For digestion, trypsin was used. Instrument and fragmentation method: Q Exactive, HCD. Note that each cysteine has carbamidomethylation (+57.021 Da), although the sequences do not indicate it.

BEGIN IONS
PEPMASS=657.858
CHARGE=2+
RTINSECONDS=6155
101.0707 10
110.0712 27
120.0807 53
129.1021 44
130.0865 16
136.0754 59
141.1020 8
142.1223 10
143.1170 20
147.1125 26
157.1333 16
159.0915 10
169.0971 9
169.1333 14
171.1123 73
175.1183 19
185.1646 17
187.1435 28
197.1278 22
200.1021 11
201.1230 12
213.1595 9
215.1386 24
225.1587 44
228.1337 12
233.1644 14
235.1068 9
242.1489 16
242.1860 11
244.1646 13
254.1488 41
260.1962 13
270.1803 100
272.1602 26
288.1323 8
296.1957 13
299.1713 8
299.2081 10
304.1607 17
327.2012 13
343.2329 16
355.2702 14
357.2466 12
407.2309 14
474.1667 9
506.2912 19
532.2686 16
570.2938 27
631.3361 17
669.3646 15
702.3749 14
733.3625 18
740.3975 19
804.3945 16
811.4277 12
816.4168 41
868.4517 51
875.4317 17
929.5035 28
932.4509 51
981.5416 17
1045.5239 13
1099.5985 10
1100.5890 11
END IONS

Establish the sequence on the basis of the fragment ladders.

For the precursor at m/z 657.858 in charge state 2+, the neutral mass is 1313.701 Da.

y ladder (C-terminus first), start = water + proton (19.018):
y1 147.1125: +128.0947 = K
y2 260.1962: +113.0837 = L/I
y3 407.2309: +147.0347 = M(+15.99)
y4 570.2938: +163.0629 = Y
y5 733.3625: +163.0687 = Y
y6 804.3945: +71.0320 = A
y7 875.4317: +71.0372 = A
y8 932.4509: +57.0192 = G
Subtract the last y ion from the whole peptide (MH+): 382.26 = unidentified residues

Series: b; read from: N-terminus; start: a proton (1.007):
b2 171.1123: +170.1050 = possibly A + V, or G + L/I (order not shown)
b3 270.1803: +99.0680 = V

Between the cleavages of b 270.1803 and y 932.4509, by the precursor mass: 113.08 = L/I

Result: <gap 170.1050>VLGAAYYM(+15.99)LK, incomplete where a mass is shown. Leu and Ile weigh the same, so both are written L.

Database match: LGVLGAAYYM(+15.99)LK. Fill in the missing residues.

Gap 170.1050 -> LG (170.106)
The peptide's calculated mass is 1313.705 Da.

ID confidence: 99%
Ion assignments: 129.1021 [y1-H2O]; 130.0865 [y1-NH3]; 136.0754 [immonium Y]; 143.1170 [a2]; 147.1125 [y1]; 171.1123 [b2]; 200.1021 [int. GAA]; 242.1489 [int. LGA]; 242.1860 [a3]; 260.1962 [y2]; 270.1803 [b3]; 327.2012 [int. GVLG]; 343.2329 [y3-CH4SO]; 407.2309 [y3]; 474.1667 [int. YYM(+15.99)]; 570.2938 [y4]; 733.3625 [y5]; 740.3975 [y6-CH4SO]; 804.3945 [y6]; 811.4277 [y7-CH4SO]; 868.4517 [y8-CH4SO]; 875.4317 [y7]; 932.4509 [y8]; 981.5416 [y9-CH4SO]